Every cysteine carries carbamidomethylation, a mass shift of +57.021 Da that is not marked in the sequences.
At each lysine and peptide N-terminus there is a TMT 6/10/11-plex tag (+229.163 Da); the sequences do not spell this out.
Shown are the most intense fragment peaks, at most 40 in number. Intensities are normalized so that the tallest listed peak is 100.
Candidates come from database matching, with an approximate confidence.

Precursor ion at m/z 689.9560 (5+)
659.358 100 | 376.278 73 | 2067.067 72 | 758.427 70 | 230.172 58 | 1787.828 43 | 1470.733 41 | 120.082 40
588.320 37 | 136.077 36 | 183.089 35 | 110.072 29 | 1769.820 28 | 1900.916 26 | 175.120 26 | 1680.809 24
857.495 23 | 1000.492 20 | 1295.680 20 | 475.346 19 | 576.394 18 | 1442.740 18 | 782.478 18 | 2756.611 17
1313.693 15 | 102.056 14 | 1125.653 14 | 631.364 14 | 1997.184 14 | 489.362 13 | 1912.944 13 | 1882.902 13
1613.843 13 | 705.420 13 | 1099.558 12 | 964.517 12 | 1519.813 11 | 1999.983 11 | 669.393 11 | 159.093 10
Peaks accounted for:
ion	m/z
imm(E)	102.056
imm(H)	110.072
imm(Y)	136.077
cleaved tag	230.172
y1	376.278
y2	475.346
b6	1000.492
b7	1099.558
y7	1125.653
b9-H2O	1295.680
b9	1313.693
y22-NH3^2	1470.733
y11	1613.843
Proposed peptide: VCPNYHVLTYQVEMLEDTRETYVK
Conf.: 0.90
Mods: only the fixed ones; Chemical formula: C148[13C]8H243N35[15N]2O46S2; Monoisotopic mass: 3444.7463 Da; Cleavages seen: 7 of 23; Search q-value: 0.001; Source protein: Universal stress protein (H16_A2649, Q0K8E2); Stretches of unproven order: V1-H6, L8-T9, Y10-E13, M14-D17, T18-Y22

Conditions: Sample species: Cupriavidus necator H16. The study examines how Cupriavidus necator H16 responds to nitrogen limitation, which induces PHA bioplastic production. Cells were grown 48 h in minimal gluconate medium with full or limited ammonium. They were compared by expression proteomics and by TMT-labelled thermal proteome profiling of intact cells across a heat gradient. The sample: strain: H16; material: cells. Digestion of the proteins employed trypsin. The peptides were measured on Q Exactive. The peak lists were processed by MaxQuant, which moves fragments of known charge to their 1+ m/z.